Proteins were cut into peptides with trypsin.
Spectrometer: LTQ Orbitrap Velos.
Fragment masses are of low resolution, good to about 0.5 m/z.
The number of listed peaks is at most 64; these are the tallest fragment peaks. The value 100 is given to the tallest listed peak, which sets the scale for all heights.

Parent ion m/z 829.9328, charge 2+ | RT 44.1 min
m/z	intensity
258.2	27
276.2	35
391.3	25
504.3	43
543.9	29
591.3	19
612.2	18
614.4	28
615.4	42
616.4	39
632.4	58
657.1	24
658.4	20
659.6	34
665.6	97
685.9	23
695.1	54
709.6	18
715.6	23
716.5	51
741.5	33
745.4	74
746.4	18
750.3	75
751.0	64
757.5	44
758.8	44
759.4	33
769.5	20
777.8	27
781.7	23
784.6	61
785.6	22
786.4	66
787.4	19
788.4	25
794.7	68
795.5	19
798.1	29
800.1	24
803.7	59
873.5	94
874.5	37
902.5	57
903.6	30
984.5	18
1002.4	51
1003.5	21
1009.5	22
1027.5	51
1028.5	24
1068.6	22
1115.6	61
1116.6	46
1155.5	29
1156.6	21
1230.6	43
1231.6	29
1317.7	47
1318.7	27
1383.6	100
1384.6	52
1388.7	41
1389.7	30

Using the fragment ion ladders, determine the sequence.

The precursor at m/z 829.9328, charge 2+, has a neutral mass of 1657.851 Da.

Starting from water plus a proton (19.018), the y series reads from the C-terminus:
y2 276.2: +257.2 = maybe A + W, or C(+57.02) + P, or E + K/Q, or R + T; order not shown
y3 391.3: +115.1 = D
y4 504.3: +113.0 = L/I
y5 632.4: +128.1 = K/Q
y6 745.4: +113.0 = L/I
y7 873.5: +128.1 = K/Q
y8 1002.4: +128.9 = E
y9 1115.6: +113.2 = L/I
y10 1230.6: +115.0 = D
y11 1317.7: +87.1 = S
y12 1388.7: +71.0 = A
The whole peptide (MH+) lies 270.2 above the last y ion, matching maybe N + R; order not shown

From the N-terminus, the b series, with one proton (1.007) as its origin:
b(n) 657.1: +656.1 = an unassigned stretch
b(n) 786.4: +129.3 = E
b(n) 1027.5: +241.1 = maybe K/Q + L/I; order not shown
b(n) 1155.5: +128.0 = K/Q
b(n) 1383.6: +228.1 = maybe D + L/I, or E + V, or M + P, or N + N; order not shown
MH+ less water exceeds the last b ion by 257.2, corresponding to maybe A + W, or C(+57.02) + P, or E + K/Q, or R + T; order not shown

That gives <gap 270.2>ASDLE(K/Q)L(K/Q)LD<gap 257.2>; these steps do not settle the rest. Leu and Ile weigh the same, so both are written L.

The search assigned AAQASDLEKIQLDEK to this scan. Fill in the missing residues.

270.2: AAQ, 270.133 by calculation
257.2: EK, 257.138 by calculation
Whole peptide: calculated 1657.852 Da, measured 1657.851.

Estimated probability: 0.99
Explained peaks:
- y2 +EK, 276.2
- y3 +D, 391.3
- y4 +L, 504.3
- y5 +Q, 632.4
- y6 +I, 745.4
- y7 +K, 873.5
- y8 +E, 1002.4
- y9 +L, 1115.6
- y10 +D, 1230.6
- y11 +S, 1317.7
- y11(2+), 659.6
- y12 +A, 1388.7
- y12(2+), 695.1
- y14(2+) +AQ, 794.7
- b7, 657.1
- b8 +E, 786.4
- b10 +KI, 1027.5
- b11 +Q, 1155.5
- b13 +LD, 1383.6
- y2-H2O, 258.2
- y5-H2O, 614.4
- y8-H2O, 984.5
- y12-H2O(2+), 685.9
- b8-NH3, 769.5
- b10-H2O, 1009.5
- y6+i, 746.4
- b8+i, 787.4
- y7+i, 874.5
- y8+i, 1003.5
- b10+i, 1028.5
- y9+i, 1116.6
- b11+i, 1156.6
- y10+i, 1231.6
- y11+i, 1318.7
- b13+i, 1384.6
- y12+i, 1389.7